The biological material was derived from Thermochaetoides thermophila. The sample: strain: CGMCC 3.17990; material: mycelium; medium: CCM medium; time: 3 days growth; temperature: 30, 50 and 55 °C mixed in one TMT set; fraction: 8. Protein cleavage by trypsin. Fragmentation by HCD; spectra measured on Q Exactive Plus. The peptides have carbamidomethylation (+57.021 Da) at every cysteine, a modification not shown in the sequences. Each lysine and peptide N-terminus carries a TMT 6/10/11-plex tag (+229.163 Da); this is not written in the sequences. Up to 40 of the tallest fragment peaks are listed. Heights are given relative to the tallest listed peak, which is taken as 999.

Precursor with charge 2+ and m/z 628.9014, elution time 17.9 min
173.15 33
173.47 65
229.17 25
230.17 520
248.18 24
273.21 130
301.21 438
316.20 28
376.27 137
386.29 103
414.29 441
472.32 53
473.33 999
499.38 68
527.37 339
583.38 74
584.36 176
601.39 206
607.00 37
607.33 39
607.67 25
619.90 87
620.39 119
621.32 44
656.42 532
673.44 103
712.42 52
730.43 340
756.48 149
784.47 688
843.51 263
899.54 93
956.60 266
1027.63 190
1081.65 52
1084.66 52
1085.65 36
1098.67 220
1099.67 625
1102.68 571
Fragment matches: 473.33 -> y2 | 784.47 -> b5 | 656.42 -> b4 | 230.17 -> intact tag | 414.29 -> b2 | 301.21 -> b1 | 730.43 -> y4 | 527.37 -> b3 | 956.60 -> y6 | 843.51 -> y5 | 601.39 -> y3 | 584.36 -> y3-NH3 | 756.48 -> a5 | 376.27 -> y1 | 273.21 -> a1 | 620.39 -> precursor-NH3²⁺ | 386.29 -> a2 | 619.90 -> precursor-H2O²⁺ | 583.38 -> y3-H2O | 499.38 -> a3 | 712.42 -> y4-H2O
Hits:
* ALLEQPK, secure
Matched intensity: 73%; Cleavages seen: 6 of 6; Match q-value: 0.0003; Stretches of unproven order: none